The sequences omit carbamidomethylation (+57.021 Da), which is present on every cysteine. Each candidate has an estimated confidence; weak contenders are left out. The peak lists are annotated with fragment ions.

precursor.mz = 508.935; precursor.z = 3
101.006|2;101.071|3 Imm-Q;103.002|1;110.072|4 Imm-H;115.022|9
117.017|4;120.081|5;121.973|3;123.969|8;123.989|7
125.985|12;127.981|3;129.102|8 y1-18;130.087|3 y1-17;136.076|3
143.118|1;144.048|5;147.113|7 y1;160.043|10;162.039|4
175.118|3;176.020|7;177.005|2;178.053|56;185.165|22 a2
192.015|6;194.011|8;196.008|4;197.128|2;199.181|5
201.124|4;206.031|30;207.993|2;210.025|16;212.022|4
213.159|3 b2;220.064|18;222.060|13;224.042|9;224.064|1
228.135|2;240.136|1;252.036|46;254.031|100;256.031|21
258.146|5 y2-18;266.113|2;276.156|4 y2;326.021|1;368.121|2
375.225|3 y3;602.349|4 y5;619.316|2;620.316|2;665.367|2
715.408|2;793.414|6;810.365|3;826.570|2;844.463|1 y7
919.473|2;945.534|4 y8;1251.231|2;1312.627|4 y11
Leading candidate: LVDDHTLEVQVEK
How sure: 0.90
Competing matches: none found
Elemental formula: C66H109N17O24
Theoretical neutral mass: 1523.7831 Da
Backbone bonds with an ion: 7 of 12
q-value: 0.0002
Precursor neutral mass: 1523.783 Da
Order not fixed by the main ion series: L1-V2, D3-H5, L7-E8, V9-Q10

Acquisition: Proteins were cut into peptides with trypsin. The measurements were made on Orbitrap Fusion. Where isotope peaks gave a fragment's charge, it was converted to its singly charged m/z.